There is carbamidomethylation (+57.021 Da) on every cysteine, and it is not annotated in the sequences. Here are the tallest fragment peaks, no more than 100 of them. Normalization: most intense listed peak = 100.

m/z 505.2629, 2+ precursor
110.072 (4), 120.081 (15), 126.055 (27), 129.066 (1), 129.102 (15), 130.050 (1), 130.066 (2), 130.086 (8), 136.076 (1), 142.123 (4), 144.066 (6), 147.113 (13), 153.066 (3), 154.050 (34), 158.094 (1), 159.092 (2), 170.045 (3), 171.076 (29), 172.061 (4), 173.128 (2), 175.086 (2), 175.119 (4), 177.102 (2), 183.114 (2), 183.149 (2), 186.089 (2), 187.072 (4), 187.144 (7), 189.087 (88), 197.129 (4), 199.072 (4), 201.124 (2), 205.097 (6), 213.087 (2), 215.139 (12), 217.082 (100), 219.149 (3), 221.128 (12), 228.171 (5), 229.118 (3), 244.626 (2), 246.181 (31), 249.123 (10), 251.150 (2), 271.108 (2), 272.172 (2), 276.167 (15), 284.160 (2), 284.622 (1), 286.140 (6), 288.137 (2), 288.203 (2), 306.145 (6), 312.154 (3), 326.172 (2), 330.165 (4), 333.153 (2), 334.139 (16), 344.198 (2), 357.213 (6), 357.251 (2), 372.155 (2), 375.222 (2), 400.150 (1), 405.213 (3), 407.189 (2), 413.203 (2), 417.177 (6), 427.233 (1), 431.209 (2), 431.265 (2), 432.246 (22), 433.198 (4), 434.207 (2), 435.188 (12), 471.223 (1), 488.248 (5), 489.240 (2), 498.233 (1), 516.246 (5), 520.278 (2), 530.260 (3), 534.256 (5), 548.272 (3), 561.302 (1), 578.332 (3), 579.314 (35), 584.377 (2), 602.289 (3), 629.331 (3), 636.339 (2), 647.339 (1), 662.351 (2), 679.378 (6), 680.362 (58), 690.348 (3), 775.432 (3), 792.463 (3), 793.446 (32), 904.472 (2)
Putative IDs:
#1 SEITFGQ(deam)VK (very strong)
Calculated monoisotopic mass: 1008.5128 Da | Backbone bonds with an ion: 7 of 8 | Protein match: Mitogen-activated protein kinase kinase kinase kinase 3 (MAP4K3, Q8IVH8) | Residues: 329-337 | Protein's organism: Homo sapiens | Neutral mass: 1008.511 Da | Residues whose order the peaks leave open: S1-E2
Annotated peaks: 217.082 b2; 189.087 a2; 680.362 y6; 579.314 y5; 793.446 y7; 246.181 y2; 432.246 y4; 334.139 int. FGQ(deam); 120.081 F immonium; 129.102 y1-H2O; 147.113 y1; 435.188 int. TFGQ(deam); 221.128 int. TF-CO; 215.139 int. IT; 249.123 int. TF; 130.086 y1-NH3; 187.144 int. IT-CO; 286.140 int. GQ(deam)V; 205.097 int. FG; 306.145 int. TFG; 357.213 y3-H2O; 228.171 y2-H2O; 187.072 int. GQ(deam); 199.072 b2-H2O; 197.129 int. IT-H2O; 330.165 b3; 775.432 y7-H2O; 229.118 int. Q(deam)V; 312.154 b3-H2O; 662.351 y6-H2O; 413.203 b4-H2O; 375.222 y3; 288.137 int. TFG-H2O; 904.472 y8-H2O; 201.124 int. Q(deam)V-CO; 177.102 int. FG-CO

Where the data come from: The sample comes from Homo sapiens. Protease: trypsin. Ion dissociation was performed by HCD.